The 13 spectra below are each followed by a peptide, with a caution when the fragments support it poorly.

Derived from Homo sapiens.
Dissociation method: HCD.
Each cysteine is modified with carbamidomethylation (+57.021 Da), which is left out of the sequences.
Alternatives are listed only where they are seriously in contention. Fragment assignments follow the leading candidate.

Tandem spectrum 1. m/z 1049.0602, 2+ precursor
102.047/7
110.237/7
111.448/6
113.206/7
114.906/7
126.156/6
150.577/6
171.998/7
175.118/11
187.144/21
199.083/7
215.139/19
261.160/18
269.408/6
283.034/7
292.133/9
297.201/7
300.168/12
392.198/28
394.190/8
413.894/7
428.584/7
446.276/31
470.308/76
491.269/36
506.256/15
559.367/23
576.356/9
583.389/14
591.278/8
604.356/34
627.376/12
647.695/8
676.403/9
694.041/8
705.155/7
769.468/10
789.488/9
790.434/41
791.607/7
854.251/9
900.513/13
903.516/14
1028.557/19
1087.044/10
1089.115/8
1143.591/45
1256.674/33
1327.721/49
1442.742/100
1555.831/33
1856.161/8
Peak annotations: 175.118 = y1 +R, 470.308 = y4 +PVV, 583.389 = y5 +L, 769.468 = y6 +W, 900.513 = y7 +M, 1028.557 = y8 +Q, 1143.591 = y9 +D, 1256.674 = y10 +I, 1327.721 = y11 +A, 1442.742 = y12 +D, 1555.831 = y13 +L, 300.168 = int(WL)
First choice: [+42.0106]-LWTVLDAIDQMWLPVVR (99%)
Modifications: acetylation on the N-terminus | Explained intensity: 45%

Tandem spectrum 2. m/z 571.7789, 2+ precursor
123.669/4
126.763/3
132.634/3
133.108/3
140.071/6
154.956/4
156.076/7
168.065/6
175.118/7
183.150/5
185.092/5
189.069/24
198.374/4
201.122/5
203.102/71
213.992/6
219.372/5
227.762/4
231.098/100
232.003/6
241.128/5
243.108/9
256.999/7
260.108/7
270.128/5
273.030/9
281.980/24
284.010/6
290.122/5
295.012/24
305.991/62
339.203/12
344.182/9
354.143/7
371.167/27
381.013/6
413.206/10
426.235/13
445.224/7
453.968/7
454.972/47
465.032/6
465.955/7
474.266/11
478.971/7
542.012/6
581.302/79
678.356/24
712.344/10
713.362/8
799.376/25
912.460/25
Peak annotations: 156.076 = y1 +H, 243.108 = y2 +S, 371.167 = y3 +Q, 581.302 = y5 +PI, 712.344 = y6 +M, 799.376 = y7 +S, 912.460 = y8 +L, 231.098 = b2 +TE, 344.182 = b3 +L, 354.143 = y3-NH3, 413.206 = b4-H2O, 203.102 = a2, 201.122 = int(LS), 339.203 = int(PIQ), 426.235 = int(PIQS)
First choice: TELSMPIQSH (99%)
Modifications: none | Explained intensity: 52%

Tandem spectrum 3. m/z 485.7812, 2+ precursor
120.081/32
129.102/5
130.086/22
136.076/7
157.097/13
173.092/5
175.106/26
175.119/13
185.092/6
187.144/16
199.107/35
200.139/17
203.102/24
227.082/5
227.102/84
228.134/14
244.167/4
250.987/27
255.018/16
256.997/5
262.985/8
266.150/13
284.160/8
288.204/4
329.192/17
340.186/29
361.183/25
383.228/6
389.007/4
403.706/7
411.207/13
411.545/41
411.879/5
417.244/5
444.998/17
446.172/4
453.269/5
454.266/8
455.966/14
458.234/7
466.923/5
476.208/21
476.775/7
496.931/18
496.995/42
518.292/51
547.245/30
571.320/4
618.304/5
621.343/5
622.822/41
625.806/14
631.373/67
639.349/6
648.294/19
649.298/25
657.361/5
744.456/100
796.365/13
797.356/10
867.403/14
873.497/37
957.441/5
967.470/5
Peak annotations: 175.119 = y1 +R, 288.204 = y2 +L, 417.244 = y3 +E, 518.292 = y4 +T, 631.373 = y5 +L, 744.456 = y6 +L, 873.497 = y7 +Q[+0.9840], 227.102 = b2 +PQ[+0.9840], 340.186 = b3 +L, 453.269 = b4 +L, 199.107 = a2, 476.775 = p-H2O^2
First choice: PQ[+0.9840]LLTELR (99%)
Modifications: deamidation on Q2 | Explained intensity: 38%

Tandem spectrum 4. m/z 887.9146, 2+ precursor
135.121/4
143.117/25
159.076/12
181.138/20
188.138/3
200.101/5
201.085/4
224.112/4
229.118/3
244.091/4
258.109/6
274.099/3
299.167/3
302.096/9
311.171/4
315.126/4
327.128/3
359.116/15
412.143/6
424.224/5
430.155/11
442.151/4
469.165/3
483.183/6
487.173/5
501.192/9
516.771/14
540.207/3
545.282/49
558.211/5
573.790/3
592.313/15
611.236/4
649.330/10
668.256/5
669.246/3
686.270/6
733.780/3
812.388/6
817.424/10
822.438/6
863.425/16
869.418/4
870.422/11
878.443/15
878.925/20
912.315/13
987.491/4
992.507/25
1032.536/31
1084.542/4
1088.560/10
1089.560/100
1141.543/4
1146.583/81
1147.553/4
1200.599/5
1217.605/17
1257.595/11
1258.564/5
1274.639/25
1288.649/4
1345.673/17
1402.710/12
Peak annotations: 1032.536 = y9, 516.771 = y9^2, 1089.560 = y10 +G, 545.282 = y10^2, 1217.605 = y11 +Q, 1274.639 = y12 +G, 1345.673 = y13 +A, 1402.710 = y14 +G, 1200.599 = y11-NH3, 1257.595 = y12-NH3, 878.925 = p-H2O^2
First choice: [+43.0058]-N[+0.9840]LTGAGQGYGYGKPGYK (80%) / [+43.0058]-NLTGAGQGYGYGKPGYK at M+1 (10%)

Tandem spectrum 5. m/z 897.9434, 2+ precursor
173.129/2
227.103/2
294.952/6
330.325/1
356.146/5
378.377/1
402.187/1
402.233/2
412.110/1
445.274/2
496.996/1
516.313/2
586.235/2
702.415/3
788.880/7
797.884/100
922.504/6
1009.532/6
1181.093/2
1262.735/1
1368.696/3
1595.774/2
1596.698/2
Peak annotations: 445.274 = y4, 516.313 = y5 +A, 702.415 = y7 +SV, 922.504 = y9 +GY, 1009.532 = y10 +S, 797.884 = y15^2, 788.880 = y15-H2O^2, 173.129 = a2, 227.103 = int(PE), 356.146 = int(PEE), 586.235 = int(PEETE)
First choice: SIPEETESGYSVANLAK (90%)
Modifications: none | Explained intensity: 85%

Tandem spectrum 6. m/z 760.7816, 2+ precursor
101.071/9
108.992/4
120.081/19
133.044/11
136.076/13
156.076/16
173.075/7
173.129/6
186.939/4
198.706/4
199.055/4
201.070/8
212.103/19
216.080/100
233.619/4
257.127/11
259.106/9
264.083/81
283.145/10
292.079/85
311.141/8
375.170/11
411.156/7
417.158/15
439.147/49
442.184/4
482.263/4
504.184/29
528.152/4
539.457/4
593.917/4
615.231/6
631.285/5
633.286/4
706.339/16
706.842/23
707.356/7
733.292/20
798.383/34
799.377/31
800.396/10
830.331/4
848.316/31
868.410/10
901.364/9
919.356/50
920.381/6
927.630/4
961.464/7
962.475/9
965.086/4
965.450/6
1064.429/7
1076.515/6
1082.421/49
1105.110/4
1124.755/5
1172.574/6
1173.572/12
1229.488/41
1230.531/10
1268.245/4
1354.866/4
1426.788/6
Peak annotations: 156.076 = y1 +H, 257.127 = y2 +T, 417.158 = y3 +C, 504.184 = y4 +S, 733.292 = y6 +TQ, 848.316 = y7 +D, 919.356 = y8 +A, 1082.421 = y9 +Y, 1229.488 = y10 +F, 292.079 = b2 +CM, 439.147 = b3 +F, 133.044 = a1, 264.083 = a2, 411.156 = a3, 283.145 = int(FY-CO), 311.141 = int(FY), 101.071 = Imm-Q, 120.081 = Imm-F, 136.076 = Imm-Y
First choice: CMFYADTQSCTH (99%)
Modifications: only the fixed ones | Explained intensity: 55%

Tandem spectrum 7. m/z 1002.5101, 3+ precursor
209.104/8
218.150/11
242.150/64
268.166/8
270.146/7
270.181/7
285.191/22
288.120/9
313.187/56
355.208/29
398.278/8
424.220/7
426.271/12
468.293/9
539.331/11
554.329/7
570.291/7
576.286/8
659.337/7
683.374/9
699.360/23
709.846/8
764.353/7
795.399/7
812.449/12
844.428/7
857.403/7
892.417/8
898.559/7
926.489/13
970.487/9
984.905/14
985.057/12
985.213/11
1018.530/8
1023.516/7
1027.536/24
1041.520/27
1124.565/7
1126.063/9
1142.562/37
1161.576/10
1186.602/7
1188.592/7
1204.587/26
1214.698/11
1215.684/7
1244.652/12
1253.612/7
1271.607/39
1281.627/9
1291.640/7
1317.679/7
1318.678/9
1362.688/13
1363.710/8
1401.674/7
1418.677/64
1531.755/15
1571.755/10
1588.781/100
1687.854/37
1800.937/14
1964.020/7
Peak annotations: 218.150 = y2 +AK, 355.208 = y3 +H, 468.293 = y4 +I, 539.331 = y5 +A, 699.360 = y6 +C, 812.449 = y7 +L, 926.489 = y8 +N, 1027.536 = y9 +T, 1142.562 = y10 +D, 1271.607 = y11 +E, 1418.677 = y12 +F, 709.846 = y12^2, 1531.755 = y13 +L, 1588.781 = y14 +G, 1687.854 = y15 +V, 844.428 = y15^2, 1800.937 = y16 +L, 1126.063 = y20^2, 1161.576 = y21^2 +A, 242.150 = b3 +AIG, 313.187 = b4 +A, 426.271 = b5 +L, 554.329 = b6 +Q, 683.374 = b7 +E, 970.487 = b10 +ASE, 1041.520 = b11 +A, 1204.587 = b12 +Y, 1317.679 = b13 +L, 1571.755 = y14-NH3, 1023.516 = b11-H2O, 285.191 = a4, 398.278 = a5, 209.104 = int(HA), 270.181 = int(LVG), 288.120 = int(EAS), 1318.678 = b13 M+1
First choice: AIGALQEASEAYLVGLFEDTNLCAIHAK at M+1 (90%)
Modifications: only the fixed ones | Explained intensity: 77%

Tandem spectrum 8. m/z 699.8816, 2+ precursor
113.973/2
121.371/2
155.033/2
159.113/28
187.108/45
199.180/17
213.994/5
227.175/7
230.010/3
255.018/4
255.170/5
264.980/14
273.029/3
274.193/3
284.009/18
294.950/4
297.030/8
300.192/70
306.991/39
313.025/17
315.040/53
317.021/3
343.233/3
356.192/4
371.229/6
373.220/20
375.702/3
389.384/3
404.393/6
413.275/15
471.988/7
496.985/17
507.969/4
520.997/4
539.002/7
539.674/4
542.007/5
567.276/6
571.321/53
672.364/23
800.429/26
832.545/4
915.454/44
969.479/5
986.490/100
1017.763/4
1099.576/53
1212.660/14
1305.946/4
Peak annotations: 373.220 = y3 +PTR, 571.321 = y5 +PT, 672.364 = y6 +T, 800.429 = y7 +Q, 915.454 = y8 +D, 986.490 = y9 +A, 1099.576 = y10 +I, 1212.660 = y11 +I, 187.108 = b2 +SV, 300.192 = b3 +I, 413.275 = b4 +I, 356.192 = y3-NH3, 159.113 = a2, 199.180 = int(II-CO), 227.175 = int(II)
First choice: SVIIADQTPTPTR (99%)
Modifications: none | Explained intensity: 65%

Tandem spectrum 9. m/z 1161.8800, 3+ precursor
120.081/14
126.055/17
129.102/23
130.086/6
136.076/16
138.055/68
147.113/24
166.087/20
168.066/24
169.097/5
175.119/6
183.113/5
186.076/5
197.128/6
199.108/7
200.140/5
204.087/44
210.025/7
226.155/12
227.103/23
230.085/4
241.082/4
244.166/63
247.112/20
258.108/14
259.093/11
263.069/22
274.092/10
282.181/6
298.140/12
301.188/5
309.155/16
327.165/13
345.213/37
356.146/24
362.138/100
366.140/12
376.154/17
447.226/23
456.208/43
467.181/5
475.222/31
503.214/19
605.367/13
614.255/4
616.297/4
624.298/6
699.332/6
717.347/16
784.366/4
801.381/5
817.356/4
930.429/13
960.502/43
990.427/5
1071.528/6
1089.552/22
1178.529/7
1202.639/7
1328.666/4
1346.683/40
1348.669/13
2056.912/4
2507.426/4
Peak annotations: 147.113 = y1 +K, 244.166 = y2 +P, 345.213 = y3 +T, 605.367 = y5 +FL, 960.502 = y8 +PEE, 1089.552 = y9 +E, 1202.639 = y10 +I, 1346.683 = y12 +GS, 129.102 = y1-H2O, 130.086 = y1-NH3, 226.155 = y2-H2O, 1071.528 = y9-H2O, 1328.666 = y12-H2O, 241.082 = b2-CH4SO, 282.181 = int(PAL), 298.140 = int(EPA), 309.155 = int(PTQ-H2O), 327.165 = int(PTQ), 356.146 = int(EPE), 456.208 = int(PTQE), 503.214 = int(PEEF), 616.297 = int(PEEFL), 624.298 = int(PTQEPA), 717.347 = int(PEEFLT), 120.081 = Imm-F, 136.076 = Imm-Y
First choice: [+42.0106]-M[+15.9949]DLPTQEPALGTTCYASGWGSIEPEEFLTPK (85%)
Modifications: acetylation on the N-terminus and oxidation on M1 | Explained intensity: 46%

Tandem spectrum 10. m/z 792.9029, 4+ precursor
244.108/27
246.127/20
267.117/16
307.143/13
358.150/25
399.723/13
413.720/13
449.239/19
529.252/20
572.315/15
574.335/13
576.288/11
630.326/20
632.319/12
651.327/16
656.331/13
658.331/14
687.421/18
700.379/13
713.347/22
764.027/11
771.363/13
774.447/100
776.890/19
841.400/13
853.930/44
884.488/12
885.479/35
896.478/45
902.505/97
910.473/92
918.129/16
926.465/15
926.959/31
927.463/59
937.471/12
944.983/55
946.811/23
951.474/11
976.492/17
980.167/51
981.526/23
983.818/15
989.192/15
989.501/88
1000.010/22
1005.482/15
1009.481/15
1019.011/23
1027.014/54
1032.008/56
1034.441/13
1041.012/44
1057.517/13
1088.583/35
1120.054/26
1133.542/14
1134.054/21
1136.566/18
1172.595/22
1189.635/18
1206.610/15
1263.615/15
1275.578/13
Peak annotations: 574.335 = y5, 687.421 = y6 +L, 774.447 = y7 +S, 902.505 = y8 +Q, 1088.583 = y9 +W, 1189.635 = y10 +T, 951.474 = y16^2, 1000.010 = y17^2 +P, 1136.566 = y19^2 +CL, 576.288 = b5, 713.347 = b6 +H, 413.720 = b7^2 +L, 449.239 = b8^2 +A, 529.252 = b9^2 +C, 776.890 = b13^2, 853.930 = b15^2 +PG, 910.473 = b16^2 +L, 1041.012 = b18^2 +CT, 1134.054 = b19^2 +W, 946.811 = b24^3, 989.501 = b25^3 +Q, 884.488 = y8-H2O, 885.479 = y8-NH3, 1172.595 = y10-NH3, 1032.008 = b18-H2O^2
First choice: GFQSRHLACLPREPGLCTWQSLRSQIA (99%)
Modifications: only the fixed ones | Explained intensity: 51%

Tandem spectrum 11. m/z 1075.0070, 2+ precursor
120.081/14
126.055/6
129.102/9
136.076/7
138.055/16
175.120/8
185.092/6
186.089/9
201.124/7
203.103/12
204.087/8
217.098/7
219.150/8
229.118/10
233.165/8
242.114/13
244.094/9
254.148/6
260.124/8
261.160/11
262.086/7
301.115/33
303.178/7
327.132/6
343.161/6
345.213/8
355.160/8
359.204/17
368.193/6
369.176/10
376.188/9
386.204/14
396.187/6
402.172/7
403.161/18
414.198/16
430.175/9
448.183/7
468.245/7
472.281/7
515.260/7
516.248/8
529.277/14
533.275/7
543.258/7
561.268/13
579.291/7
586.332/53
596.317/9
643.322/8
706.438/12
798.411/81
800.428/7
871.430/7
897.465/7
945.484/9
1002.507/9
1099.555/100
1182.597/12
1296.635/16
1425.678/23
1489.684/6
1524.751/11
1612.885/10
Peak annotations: 203.103 = y2 +PS, 359.204 = y3 +R, 586.332 = y5 +NI, 798.411 = y7 +PD, 945.484 = y8 +F, 1002.507 = y9 +G, 1099.555 = y10 +P, 1489.684 = y13 +ENM[+15.9949], 186.089 = b3 +GGA, 301.115 = b4 +D, 414.198 = b5 +L, 561.268 = b6 +F, 185.092 = y2-H2O, 1182.597 = y11-CH4SO, 1296.635 = y12-CH4SO, 1425.678 = y13-CH4SO, 1524.751 = y14-CH4SO, 396.187 = b5-H2O, 543.258 = b6-H2O, 386.204 = a5, 533.275 = a6, 201.124 = int(DL-CO), 229.118 = int(DL), 233.165 = int(LF-CO), 244.094 = int(EN), 261.160 = int(LF), 262.086 = int(NM[+15.9949]), 327.132 = int(PDN), 343.161 = int(VEN), 376.188 = int(DLF), 596.317 = int(PDNIR), 120.081 = Imm-F
First choice: GGADLFVENM[+15.9949]PGFPDNIRPS (99%)
Modifications: oxidation on M10 | Explained intensity: 67%

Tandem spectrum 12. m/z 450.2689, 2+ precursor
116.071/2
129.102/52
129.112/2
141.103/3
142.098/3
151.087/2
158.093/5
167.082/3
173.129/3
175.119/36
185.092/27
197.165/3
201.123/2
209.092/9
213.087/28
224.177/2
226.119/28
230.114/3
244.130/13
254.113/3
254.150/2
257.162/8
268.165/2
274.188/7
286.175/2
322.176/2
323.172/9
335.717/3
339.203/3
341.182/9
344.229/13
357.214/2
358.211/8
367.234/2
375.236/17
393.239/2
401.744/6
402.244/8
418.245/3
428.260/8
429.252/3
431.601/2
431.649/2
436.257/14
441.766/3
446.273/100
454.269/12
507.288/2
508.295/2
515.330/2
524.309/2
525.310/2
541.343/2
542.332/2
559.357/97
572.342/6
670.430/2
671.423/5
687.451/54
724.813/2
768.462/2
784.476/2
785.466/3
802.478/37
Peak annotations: 175.119 = y1 +R, 274.188 = y2 +V, 375.236 = y3 +T, 446.273 = y4 +A, 559.357 = y5 +L, 687.451 = y6 +K, 344.229 = y6^2, 802.478 = y7 +D, 401.744 = y7^2, 213.087 = b2 +PD, 341.182 = b3 +K, 454.269 = b4 +L, 525.310 = b5 +A, 158.093 = y1-NH3, 257.162 = y2-NH3, 358.211 = y3-NH3, 428.260 = y4-H2O, 541.343 = y5-H2O, 542.332 = y5-NH3, 670.430 = y6-NH3, 335.717 = y6-NH3^2, 784.476 = y7-H2O, 323.172 = b3-H2O, 436.257 = b4-H2O, 507.288 = b5-H2O, 254.150 = b5-H2O^2, 185.092 = a2, 173.129 = int(TV-CO), 201.123 = int(TV), 244.130 = int(DK), 268.165 = int(LAT-H2O), 286.175 = int(LAT), 357.214 = int(DKL)
First choice: PDKLATVR (99%)
Modifications: none | Explained intensity: 76%

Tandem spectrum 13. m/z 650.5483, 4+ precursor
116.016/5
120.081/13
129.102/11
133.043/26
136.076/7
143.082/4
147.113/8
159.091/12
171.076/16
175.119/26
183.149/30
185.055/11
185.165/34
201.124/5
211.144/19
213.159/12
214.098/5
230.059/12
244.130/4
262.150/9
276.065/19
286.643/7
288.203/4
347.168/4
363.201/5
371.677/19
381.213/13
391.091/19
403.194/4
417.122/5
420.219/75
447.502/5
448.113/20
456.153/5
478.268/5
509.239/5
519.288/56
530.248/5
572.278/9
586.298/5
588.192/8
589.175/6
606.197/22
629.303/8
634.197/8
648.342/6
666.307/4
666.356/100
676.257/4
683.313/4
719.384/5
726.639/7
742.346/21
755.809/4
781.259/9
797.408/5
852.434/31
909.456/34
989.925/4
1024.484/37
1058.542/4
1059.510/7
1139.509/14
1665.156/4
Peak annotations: 175.119 = y1 +R, 262.150 = y2 +S, 363.201 = y3 +T, 420.219 = y4 +G, 519.288 = y5 +V, 666.356 = y6 +F, 852.434 = y7 +W, 909.456 = y8 +G, 1024.484 = y9 +D, 1139.509 = y10 +D, 403.194 = y4-NH3, 648.342 = y6-H2O, 185.165 = int(IV-CO), 213.159 = int(IV), 276.065 = int(CD), 391.091 = int(CDD), 448.113 = int(CDDG), 120.081 = Imm-F, 133.043 = Imm-C(cam), 159.091 = Imm-W
First choice: [+42.0106]-RDGDIVDVMEKCDDGWFVGTSR (90%)
Modifications: acetylation on the N-terminus | Explained intensity: 60%